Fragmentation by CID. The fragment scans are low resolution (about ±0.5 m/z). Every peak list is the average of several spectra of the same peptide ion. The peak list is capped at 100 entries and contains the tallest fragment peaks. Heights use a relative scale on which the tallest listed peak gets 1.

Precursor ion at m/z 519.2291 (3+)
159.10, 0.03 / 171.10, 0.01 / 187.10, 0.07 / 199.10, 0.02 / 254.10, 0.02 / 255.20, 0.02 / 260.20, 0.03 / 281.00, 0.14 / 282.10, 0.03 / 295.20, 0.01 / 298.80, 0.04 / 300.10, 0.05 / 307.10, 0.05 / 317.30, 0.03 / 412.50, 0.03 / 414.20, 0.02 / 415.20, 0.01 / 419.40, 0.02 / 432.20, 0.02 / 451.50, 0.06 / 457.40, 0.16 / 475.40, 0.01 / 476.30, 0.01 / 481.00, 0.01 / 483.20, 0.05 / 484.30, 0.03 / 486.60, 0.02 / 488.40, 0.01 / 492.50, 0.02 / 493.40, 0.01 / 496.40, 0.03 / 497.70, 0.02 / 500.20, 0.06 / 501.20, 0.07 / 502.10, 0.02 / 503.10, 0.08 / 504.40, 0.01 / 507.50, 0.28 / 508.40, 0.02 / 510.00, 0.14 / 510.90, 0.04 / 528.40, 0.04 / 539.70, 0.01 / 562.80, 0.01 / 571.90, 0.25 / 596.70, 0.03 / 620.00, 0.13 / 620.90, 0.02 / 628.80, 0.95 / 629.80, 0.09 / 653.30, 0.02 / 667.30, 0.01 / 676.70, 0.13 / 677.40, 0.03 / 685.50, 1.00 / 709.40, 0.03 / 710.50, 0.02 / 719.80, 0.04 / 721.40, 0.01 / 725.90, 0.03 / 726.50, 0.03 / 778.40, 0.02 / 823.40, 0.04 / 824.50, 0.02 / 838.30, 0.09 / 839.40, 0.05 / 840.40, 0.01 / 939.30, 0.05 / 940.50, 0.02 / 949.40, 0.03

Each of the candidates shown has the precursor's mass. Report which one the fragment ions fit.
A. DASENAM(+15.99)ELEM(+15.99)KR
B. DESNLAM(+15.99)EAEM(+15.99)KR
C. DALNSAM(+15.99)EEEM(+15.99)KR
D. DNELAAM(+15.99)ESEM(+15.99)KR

Pick C, DALNSAM(+15.99)EEEM(+15.99)KR. b and y ions with a match: 3 for A, 1 for B, 11 for C and 1 for D.

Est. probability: 99%
Peak annotations: {"y_11^2": 685.50, "y_10^2": 628.80, "y_9^2": 571.90, "y_11^3": 457.40, "y_10-H2O^2": 620.00, "y_11-H2O^2 or y_11-NH3^2": 676.70, "b_2": 187.10, "b_5": 501.20, "b_3": 300.10, "b_5-H2O": 483.20, "y_8^2": 528.40, "a_2": 159.10, "b_5+i": 502.10, "y_3-H2O": 432.20}